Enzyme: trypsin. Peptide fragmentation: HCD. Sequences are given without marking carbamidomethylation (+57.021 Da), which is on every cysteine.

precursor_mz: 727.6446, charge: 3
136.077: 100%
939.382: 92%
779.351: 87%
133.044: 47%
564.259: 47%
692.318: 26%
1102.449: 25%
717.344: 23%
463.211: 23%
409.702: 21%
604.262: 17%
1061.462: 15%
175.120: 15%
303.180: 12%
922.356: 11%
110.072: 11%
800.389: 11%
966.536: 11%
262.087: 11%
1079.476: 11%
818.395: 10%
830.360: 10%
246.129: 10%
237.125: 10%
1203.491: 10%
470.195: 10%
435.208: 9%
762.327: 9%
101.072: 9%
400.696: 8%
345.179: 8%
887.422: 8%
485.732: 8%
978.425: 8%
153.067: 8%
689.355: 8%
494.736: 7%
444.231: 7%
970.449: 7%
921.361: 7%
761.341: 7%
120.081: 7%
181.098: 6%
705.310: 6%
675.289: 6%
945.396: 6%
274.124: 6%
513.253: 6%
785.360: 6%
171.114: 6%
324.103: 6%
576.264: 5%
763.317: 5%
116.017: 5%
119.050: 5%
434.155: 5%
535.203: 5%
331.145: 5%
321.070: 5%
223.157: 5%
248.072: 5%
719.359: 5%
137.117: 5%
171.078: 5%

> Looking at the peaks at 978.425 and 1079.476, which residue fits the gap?
It works out to 101.051, which fits threonine (T) (residue mass 101.048).

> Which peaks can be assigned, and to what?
[(101.072, "immonium Q"), (133.044, "immonium C(cam)"), (136.077, "immonium Y"), (171.114, "b2"), (175.120, "y1"), (246.129, "internal LC-CO"), (248.072, "internal CS"), (262.087, "internal TC"), (274.124, "internal LC"), (303.180, "y2"), (321.070, "internal CC"), (324.103, "internal YC"), (331.145, "internal GLC"), (434.155, "internal LCC"), (444.231, "b4"), (463.211, "y3"), (470.195, "y7²⁺"), (535.203, "internal CCIT"), (564.259, "y4"), (576.264, "a5"), (604.262, "b5"), (675.289, "y5-NH3"), (689.355, "a6"), (692.318, "y5"), (717.344, "b6"), (761.341, "y6-H2O"), (762.327, "y6-NH3"), (779.351, "y6"), (800.389, "b7-H2O"), (818.395, "b7"), (922.356, "y7-NH3"), (939.382, "y7"), (978.425, "b8"), (1061.462, "b9-H2O"), (1079.476, "b9"), (1102.449, "y8"), (1203.491, "y9")]

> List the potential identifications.
LGLCCITCTYCSQTCQR 99%

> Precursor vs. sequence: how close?
With a calculated m/z of 727.6387, the error comes to +8.2 ppm.

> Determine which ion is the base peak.
The m/z 136.077 peak is immonium Y, meaning the immonium ion of tyrosine.

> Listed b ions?
b2, b4, b5, b6, b7, b8 and b9.